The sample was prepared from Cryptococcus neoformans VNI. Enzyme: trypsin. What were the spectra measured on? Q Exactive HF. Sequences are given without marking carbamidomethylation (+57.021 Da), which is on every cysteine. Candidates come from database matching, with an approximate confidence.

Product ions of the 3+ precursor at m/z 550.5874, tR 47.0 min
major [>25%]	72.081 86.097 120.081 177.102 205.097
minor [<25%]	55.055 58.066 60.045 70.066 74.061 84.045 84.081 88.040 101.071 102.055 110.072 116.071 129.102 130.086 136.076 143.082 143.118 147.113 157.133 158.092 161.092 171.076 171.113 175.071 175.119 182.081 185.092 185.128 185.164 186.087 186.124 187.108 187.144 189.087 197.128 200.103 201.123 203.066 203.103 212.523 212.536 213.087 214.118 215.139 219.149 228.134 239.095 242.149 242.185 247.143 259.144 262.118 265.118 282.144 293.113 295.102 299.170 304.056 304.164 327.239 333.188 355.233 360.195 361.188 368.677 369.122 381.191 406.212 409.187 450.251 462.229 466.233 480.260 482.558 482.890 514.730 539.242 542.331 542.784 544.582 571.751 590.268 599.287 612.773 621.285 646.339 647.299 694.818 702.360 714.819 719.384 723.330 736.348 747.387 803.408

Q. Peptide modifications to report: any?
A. No, nothing to report.

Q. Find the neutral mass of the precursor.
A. 1648.740 Da = 3 × (m/z − 1.00728).

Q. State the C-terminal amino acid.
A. That is arginine (R).

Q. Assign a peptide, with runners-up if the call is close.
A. GFGFVNYEHHESAR, probability 99%

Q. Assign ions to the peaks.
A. immonium S (60.05), immonium V (72.08), immonium E-H2O (84.05), immonium E (102.06), immonium H (110.07), immonium F (120.08), immonium Y (136.08), y1-NH3 (158.09), y1 (175.12), a2 (177.10), int(VN-CO) (186.12), b2 (205.10), int(VN) (214.12), int(FV-CO) (219.15), int(FV) (247.14), b3 (262.12), int(YE-CO) (265.12), int(YE) (293.11), int(GFV) (304.16), y3 (333.19), int(FVN) (361.19), y6²⁺ (368.68), a4 (381.19), b4 (409.19), y4 (462.23), y12³⁺ (482.56), y12³⁺ iso1 (482.89), y8²⁺ (514.73), p-H2O³⁺ (544.58), y9²⁺ (571.75), y5 (599.29), y10-NH3²⁺ (612.77), y10²⁺ (621.29), y11²⁺ (694.82), y12-NH3²⁺ (714.82), y12²⁺ (723.33), y6 (736.35)